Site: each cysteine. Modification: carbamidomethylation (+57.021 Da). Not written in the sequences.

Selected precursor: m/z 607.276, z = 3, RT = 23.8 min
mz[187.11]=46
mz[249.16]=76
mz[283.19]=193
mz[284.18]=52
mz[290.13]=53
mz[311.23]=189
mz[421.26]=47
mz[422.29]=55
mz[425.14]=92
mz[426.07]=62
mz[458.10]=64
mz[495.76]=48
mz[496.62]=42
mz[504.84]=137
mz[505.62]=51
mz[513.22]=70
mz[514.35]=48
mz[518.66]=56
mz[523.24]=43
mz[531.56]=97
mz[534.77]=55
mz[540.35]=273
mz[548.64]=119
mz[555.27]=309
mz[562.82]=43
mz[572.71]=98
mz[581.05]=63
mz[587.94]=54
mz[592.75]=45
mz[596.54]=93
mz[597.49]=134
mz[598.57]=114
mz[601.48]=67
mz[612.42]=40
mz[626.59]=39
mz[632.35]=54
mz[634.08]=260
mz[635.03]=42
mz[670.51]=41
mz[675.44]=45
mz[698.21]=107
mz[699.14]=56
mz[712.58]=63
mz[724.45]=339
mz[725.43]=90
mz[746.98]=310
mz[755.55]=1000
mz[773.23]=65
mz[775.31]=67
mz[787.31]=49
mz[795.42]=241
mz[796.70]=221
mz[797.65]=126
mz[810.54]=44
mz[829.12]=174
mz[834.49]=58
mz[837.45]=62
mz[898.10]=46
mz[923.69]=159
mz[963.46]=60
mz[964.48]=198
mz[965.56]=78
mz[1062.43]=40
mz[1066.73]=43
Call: YFDNKNDQALADYDK [0.99]
Chemical formula: C80H114N20O29 | Calculated monoisotopic mass: 1818.8061 Da | Share of listed intensity explained: 43% | Bonds covered: 7 of 14 | Protein: Leucine--tRNA ligase (leuS, A0ABT5UUW2) | Taxon: Eubacterium limosum | Measured neutral mass: 1818.806 Da | Order taken from the database: D3-D7, L10-D12, Y13-D14
Fragment annotation: 755.55 [y13++], 724.45 [y6+], 540.35 [y4+ or b4+], 795.42 [y7+], 283.19 [a2+], 311.23 [b2+], 829.12 [y14++], 923.69 [y8+], 548.64 [b9++], 698.21 [y12++ or b12++], 596.54 [b10-H2O++], 425.14 [y3+], 725.43 [y6+ iso1], 837.45 [b14++]

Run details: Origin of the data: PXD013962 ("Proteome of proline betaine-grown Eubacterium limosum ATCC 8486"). Source organism: Eubacterium limosum. The study asks which enzymes let the human gut acetogen Eubacterium limosum demethylate proline betaine to N-methyl proline. Cells grown on defined medium with proline betaine were profiled by proteomics, and the proteomes were compared with lactate-grown cells to find the proline betaine:tetrahydrofolate methyltransferase system. Conditions of this sample: strain: ATCC 8486; material: cells; medium: defined medium with 50 mM proline betaine; treatment: growth substrate proline betaine. Protease for the digest: trypsin. MS instrument: Orbitrap Fusion. MS2 resolution: low (0.5 m/z tolerance).